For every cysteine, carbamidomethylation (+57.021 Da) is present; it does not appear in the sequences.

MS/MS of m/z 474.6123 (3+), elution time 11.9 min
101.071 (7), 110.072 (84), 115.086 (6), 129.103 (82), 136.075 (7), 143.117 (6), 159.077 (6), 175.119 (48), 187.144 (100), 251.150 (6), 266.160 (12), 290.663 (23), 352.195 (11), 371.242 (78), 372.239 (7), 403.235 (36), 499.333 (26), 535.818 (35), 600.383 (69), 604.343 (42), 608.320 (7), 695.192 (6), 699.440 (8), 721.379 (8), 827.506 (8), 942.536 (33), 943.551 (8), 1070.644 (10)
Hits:
#1 TLHKDQVTKPVR (99%)
PTMs: none | Molecular formula: C62H108N20O18 | Calculated monoisotopic mass: 1420.8150 Da | Precursor mass error: +0.0 ppm | Explained intensity: 79% | Cleavages seen: 9 of 11 | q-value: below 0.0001 | Protein match: Mitochondria-eating protein C-terminal domain-containing protein (DPMN_105756, A0A9D4QHR6) | Location: 81-92 | Taxon: Dreissena polymorpha
Peak labels:
101.071 7 immonium Q
110.072 84 immonium H
115.086 6 unassigned
129.103 82 unassigned
136.075 7 unassigned
143.117 6 unassigned
159.077 6 unassigned
175.119 48 y1
187.144 100 a2
251.150 6 internal LH
266.160 12 internal HK
290.663 23 unassigned
352.195 11 b3
371.242 78 y3
372.239 7 unassigned
403.235 36 y10(3+)
499.333 26 y4
535.818 35 y9(2+)
600.383 69 y5
604.343 42 y10(2+)
608.320 7 unassigned
695.192 6 unassigned
699.440 8 y6
721.379 8 unassigned
827.506 8 y7
942.536 33 y8
943.551 8 unassigned
1070.644 10 y9

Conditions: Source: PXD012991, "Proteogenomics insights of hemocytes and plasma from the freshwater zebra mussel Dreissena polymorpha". Source organism: Dreissena polymorpha. Digestion protease: trypsin. Instrument of acquisition: Q Exactive.